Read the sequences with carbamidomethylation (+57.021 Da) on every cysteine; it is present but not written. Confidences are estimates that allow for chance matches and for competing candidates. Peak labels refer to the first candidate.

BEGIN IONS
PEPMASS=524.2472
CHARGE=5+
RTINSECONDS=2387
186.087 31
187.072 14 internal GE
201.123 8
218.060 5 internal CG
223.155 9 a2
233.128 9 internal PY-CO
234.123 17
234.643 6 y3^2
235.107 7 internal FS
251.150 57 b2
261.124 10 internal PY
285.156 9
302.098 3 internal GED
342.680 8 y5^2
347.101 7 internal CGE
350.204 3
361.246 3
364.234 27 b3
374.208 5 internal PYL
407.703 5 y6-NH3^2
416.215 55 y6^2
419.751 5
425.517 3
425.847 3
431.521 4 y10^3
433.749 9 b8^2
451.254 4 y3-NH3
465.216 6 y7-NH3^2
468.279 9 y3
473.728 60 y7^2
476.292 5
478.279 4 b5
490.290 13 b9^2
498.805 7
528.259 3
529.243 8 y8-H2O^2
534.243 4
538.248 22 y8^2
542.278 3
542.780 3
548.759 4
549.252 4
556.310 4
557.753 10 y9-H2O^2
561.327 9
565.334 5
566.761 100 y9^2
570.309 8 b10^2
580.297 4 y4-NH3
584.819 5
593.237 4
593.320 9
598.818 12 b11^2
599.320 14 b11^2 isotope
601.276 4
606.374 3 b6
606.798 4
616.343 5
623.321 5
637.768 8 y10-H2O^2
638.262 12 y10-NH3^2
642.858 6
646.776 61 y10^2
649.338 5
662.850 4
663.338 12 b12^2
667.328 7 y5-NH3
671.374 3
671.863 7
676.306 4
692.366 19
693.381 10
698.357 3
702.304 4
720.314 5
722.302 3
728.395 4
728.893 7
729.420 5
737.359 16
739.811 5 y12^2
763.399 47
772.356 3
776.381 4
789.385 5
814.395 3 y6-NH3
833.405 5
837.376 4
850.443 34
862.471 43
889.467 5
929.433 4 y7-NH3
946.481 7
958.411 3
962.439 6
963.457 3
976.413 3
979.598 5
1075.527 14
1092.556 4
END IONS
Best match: IHLGGKPYLCGECGEDFSEHRR
Match probability: 0.99
Other candidates: n/a
Mods: only the fixed ones | Formula: C111H169N35O35S2 | Monoisotopic mass: 2616.1962 Da | Error: +1.3 ppm | Protein's organism: Homo sapiens | Observed mass: 2616.200 Da

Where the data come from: Organism: Homo sapiens. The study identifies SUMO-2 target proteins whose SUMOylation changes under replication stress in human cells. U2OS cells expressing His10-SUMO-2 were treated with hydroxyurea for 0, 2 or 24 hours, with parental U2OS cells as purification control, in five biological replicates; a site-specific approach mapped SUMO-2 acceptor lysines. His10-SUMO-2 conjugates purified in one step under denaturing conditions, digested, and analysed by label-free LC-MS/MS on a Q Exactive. Experimental condition: strain: U2OS; treatment: hydroxyurea; time: 2 h; extract: His10-SUMO-2 conjugate purification (denaturing). Enzyme: trypsin. Frag. method: HCD.